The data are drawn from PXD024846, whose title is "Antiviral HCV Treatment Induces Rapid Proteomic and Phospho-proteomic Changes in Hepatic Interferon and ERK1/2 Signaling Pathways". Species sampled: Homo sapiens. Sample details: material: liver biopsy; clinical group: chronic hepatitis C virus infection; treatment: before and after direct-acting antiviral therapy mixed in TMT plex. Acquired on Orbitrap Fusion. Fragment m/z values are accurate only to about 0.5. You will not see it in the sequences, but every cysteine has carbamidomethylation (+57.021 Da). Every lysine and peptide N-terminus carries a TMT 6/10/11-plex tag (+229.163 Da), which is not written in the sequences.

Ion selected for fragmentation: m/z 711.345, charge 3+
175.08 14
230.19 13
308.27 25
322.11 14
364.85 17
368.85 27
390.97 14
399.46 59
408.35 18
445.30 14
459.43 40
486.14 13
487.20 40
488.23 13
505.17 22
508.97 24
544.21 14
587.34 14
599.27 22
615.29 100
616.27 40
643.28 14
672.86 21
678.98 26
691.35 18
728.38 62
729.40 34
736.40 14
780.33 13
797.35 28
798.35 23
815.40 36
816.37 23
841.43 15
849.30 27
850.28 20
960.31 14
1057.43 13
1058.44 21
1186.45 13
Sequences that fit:
1. SGLQLSLEQGTGENS(+79.97)FR, confident
Mods: phosphorylation on S15
Molecular formula: C84[13C]4H144N24[15N]O34P
Calculated mass: 2131.0150 Da
Intensity explained: 65%
Source protein: Nuclear autoantigen Sp-100 (SP100, P23497)
Residues: 166-182
Species: Homo sapiens
Precursor neutral mass: 2131.013 Da
Residues whose order the peaks leave open: S1-L3, L7-E8, Q9-T11, G12-S15
Annotated peaks: y1 175.08, y2 322.11, b3 487.20, b4 615.29, b4++ 308.27, b5 728.38, b5++ 364.85, b6 815.40, b6++ 408.35, b8 1057.43, b11++ 672.86, y4-H3PO4 505.17, y6-H3PO4 691.35, y8-H3PO4 849.30, b6-H2O 797.35, a3 459.43, a4 587.34, p-H3PO4+++ 678.98, b3 M+1 488.23, b4 M+1 616.27, b5 M+1 729.40, b6 M+1 816.37